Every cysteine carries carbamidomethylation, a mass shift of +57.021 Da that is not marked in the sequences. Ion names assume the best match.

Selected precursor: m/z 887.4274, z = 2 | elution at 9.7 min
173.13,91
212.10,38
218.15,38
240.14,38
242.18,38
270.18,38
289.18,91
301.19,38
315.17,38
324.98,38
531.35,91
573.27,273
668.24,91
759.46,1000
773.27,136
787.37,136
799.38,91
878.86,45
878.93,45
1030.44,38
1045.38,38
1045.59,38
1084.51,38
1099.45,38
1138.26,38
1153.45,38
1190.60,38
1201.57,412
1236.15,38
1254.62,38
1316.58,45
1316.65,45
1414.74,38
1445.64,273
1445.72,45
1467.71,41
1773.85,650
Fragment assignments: 173.13 a2 | 218.15 y2 | 787.37 y15^2 | 799.38 b7 | 1084.51 b10 | 1201.57 y12 | 1445.64 y14 | 1773.85 precursor
Best match: SIKEDPEADVTNGEAAK, probability 90%
Elemental formula: C73H120N20O31
Explained intensity: 40%
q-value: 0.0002
Order taken from the database: S1-I2, E4-D5, P6-E7, A8-V10, T11-A15, A16-K17

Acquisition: Conditions of this sample: organism: Schwanniomyces etchellsii; strain: CECT 11406; material: yeast cells. The digest was prepared with trypsin. For these measurements the instrument was TripleTOF 6600+.